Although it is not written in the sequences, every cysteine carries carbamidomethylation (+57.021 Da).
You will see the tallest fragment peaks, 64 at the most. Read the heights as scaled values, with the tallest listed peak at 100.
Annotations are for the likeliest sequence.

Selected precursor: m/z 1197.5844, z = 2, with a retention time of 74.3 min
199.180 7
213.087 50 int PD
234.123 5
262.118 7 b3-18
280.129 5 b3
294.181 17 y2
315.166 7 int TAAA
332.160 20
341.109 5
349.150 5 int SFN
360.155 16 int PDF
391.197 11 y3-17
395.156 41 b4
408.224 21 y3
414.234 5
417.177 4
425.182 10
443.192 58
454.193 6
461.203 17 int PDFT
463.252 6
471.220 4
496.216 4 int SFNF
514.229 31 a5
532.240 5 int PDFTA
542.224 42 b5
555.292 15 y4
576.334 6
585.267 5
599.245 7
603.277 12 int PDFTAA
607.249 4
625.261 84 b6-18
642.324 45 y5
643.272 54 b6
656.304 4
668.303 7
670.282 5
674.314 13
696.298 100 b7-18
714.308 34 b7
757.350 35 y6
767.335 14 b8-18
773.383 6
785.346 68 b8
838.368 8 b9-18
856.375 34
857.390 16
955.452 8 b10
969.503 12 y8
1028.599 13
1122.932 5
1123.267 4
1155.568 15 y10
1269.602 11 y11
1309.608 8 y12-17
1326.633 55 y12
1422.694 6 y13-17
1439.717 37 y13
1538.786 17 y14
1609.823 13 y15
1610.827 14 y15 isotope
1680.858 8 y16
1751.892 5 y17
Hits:
1) [Gln->pyro-Glu]-QAPDFTAAAVLGNGEIVDSFNFK (prob. 99%)
Modified residues: cyclisation to pyroglutamate on the N-terminus
Mass error: +0.1 ppm
Intensity explained: 79%
Backbone bonds with an ion: 17 of 22
Measured neutral mass: 2393.154 Da
Order not fixed by the main ion series: Q1-P3, G14-E15, I16-V17, F22-K23

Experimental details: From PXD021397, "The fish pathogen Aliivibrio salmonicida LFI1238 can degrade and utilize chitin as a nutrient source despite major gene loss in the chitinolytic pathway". The sample was taken from Aliivibrio salmonicida LFI1238. Sample conditions: strain: LFI1238; medium: minimal medium with 1% beta-chitin as sole carbon source; time: mid-exponential phase. The protease here was trypsin. Data were collected with HCD fragmentation on Q Exactive.